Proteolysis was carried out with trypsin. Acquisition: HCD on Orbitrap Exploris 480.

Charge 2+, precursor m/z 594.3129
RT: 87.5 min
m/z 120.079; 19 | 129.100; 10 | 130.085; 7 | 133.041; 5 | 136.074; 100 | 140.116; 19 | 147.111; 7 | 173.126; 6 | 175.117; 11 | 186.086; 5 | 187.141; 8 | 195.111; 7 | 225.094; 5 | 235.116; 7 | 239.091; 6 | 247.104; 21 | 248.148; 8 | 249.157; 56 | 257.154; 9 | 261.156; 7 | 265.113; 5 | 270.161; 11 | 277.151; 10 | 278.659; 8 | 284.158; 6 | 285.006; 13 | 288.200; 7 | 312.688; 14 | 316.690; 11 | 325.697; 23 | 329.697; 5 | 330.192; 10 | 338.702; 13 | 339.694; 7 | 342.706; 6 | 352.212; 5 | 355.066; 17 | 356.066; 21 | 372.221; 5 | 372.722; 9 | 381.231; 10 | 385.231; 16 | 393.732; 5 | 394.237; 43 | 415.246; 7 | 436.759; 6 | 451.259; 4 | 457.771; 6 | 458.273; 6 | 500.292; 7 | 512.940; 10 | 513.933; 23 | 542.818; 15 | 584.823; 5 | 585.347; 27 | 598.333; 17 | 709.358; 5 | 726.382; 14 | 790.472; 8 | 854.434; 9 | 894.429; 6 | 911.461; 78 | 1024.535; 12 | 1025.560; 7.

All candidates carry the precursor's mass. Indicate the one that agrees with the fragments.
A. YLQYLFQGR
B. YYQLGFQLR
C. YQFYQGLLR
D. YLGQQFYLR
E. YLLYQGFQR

D fits best. The b and y ion matches total 3 for A, 2 for B, 2 for C, 7 for D and 3 for E.

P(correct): 99%
Identified fragments:
120.079: imm. F
136.074: imm. Y
175.117: y1
249.157: a2
277.151: b2
288.200: y2
451.259: y3
598.333: y4
709.358: y5-NH3
726.382: y5
854.434: y6
894.429: y7-NH3
911.461: y7
1024.535: y8